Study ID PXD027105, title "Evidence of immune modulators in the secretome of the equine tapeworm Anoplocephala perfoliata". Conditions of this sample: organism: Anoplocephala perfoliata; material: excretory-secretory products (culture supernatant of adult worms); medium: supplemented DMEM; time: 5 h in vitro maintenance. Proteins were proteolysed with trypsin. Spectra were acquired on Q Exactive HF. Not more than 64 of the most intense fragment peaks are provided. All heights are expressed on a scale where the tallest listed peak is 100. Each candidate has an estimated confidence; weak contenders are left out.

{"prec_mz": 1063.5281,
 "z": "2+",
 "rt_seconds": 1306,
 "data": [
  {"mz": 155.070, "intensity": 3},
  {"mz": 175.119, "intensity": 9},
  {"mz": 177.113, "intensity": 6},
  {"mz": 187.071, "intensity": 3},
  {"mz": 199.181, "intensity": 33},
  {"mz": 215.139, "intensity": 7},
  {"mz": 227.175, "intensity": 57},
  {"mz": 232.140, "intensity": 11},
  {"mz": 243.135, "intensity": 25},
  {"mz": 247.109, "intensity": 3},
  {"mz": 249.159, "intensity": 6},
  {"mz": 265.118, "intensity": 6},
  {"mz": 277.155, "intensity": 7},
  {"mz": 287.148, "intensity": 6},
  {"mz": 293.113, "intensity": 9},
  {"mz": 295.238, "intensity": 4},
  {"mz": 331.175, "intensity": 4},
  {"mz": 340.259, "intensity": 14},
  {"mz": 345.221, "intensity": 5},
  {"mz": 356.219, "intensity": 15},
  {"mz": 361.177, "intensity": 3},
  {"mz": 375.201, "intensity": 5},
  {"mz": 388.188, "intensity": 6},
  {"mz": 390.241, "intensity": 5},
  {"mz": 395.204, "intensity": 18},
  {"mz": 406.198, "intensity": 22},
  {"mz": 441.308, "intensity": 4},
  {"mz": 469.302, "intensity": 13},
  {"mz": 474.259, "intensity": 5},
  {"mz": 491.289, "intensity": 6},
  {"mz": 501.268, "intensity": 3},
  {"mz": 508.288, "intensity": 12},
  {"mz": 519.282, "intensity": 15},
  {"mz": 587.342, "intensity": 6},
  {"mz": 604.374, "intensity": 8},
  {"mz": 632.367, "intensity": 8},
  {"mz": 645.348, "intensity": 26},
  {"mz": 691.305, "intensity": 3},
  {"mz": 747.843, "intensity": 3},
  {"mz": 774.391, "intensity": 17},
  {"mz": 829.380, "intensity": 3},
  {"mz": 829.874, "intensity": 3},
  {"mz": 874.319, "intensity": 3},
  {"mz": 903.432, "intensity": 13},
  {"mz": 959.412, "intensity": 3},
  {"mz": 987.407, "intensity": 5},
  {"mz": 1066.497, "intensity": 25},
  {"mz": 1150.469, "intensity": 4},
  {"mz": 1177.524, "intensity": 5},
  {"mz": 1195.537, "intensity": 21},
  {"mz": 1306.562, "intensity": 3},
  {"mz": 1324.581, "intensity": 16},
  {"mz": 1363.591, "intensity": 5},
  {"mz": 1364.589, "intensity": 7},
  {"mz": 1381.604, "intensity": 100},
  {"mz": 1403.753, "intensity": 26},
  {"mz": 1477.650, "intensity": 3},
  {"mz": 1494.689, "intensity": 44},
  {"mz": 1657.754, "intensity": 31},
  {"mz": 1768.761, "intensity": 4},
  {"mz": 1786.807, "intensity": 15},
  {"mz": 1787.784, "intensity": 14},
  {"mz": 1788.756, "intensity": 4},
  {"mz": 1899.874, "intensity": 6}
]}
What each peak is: [(175.119, "y1"), (187.071, "int(GE)"), (199.181, "a2"), (215.139, "int(LE-CO)"), (227.175, "b2"), (232.140, "y2"), (243.135, "int(LE)"), (249.159, "int(YL-CO)"), (265.118, "int(EY-CO)"), (277.155, "int(YL)"), (293.113, "int(EY)"), (340.259, "b3"), (356.219, "int(LLE)"), (388.188, "int(LEY-H2O)"), (395.204, "y3"), (406.198, "int(LEY)"), (441.308, "a4"), (469.302, "b4"), (508.288, "y4"), (519.282, "int(LLEY)"), (604.374, "a5"), (632.367, "b5"), (645.348, "y5"), (691.305, "y11²⁺"), (747.843, "y12²⁺"), (774.391, "y6"), (829.380, "y13²⁺"), (903.432, "y7"), (1066.497, "y8"), (1177.524, "y9-H2O"), (1195.537, "y9"), (1306.562, "y10-H2O"), (1324.581, "y10"), (1363.591, "y11-H2O"), (1364.589, "y11-NH3"), (1381.604, "y11"), (1477.650, "y12-NH3"), (1494.689, "y12"), (1657.754, "y13"), (1786.807, "y14"), (1899.874, "y15")]
Candidate: LLLEYLGEEYEEHLYGR, probability 0.99
PTMs: none
Chemical formula: C98H144N22O31
Precursor error: +2.3 ppm
Explained intensity: 83%
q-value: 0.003
Measured neutral mass: 2125.042 Da
Stretches of unproven order: none